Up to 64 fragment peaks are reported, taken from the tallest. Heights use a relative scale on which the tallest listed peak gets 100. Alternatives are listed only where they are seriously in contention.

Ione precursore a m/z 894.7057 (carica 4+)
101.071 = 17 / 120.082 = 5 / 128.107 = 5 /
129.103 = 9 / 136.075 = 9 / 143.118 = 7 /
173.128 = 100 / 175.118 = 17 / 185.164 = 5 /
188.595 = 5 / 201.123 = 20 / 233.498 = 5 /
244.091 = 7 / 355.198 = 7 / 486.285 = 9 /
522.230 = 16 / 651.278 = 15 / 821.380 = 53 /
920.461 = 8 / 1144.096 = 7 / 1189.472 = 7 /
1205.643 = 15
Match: TVDADYVLITVGRRPNTDELGLEQVGIEMTDR
Confidence: toss-up
Observed mass: 3574.794 Da
Fragment assignments: 101.071 is Imm-Q, 136.075 is Imm-Y, 173.128 is a2, 175.118 is y1, 201.123 is b2, 522.230 is y4, 651.278 is y5, 821.380 is y7, 920.461 is y8

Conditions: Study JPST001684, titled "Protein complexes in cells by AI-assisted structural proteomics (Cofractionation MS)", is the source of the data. Organism: Bacillus subtilis subsp. subtilis str. 168. Sample details: strain: 168. Protease for the digest: trypsin. Tandem mass spectra were obtained on Q Exactive.